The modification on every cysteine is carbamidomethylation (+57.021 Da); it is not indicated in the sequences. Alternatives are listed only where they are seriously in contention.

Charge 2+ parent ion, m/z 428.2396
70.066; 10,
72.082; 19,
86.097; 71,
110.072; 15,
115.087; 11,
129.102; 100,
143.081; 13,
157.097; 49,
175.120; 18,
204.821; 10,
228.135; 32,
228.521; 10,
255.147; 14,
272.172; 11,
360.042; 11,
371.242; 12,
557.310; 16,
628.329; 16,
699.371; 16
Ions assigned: Imm-P (70.066); Imm-V (72.082); int(AA-CO) (115.087); a2 (129.102); int(AA) (143.081); b2 (157.097); y1 (175.120); b3 (228.135); y2-NH3 (255.147); y2 (272.172); y3 (371.242); y5 (557.310)
Shortlist:
* GVAAADVPR (prob. 99%)
Mods: none
Molecular formula: C36H62N12O12
Calculated mass: 854.4610 Da
Mass error: +4.2 ppm
Bonds covered: 6 of 8
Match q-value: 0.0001
Precursor neutral mass: 854.465 Da
Order taken from the database: G1-V2, A5-D6

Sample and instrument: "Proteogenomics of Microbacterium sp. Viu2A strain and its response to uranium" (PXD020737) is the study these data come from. Sample origin: Microbacterium sp. Recorded for this sample: strain: Viu2A. Proteolysis: trypsin. For these measurements the instrument was Q Exactive HF.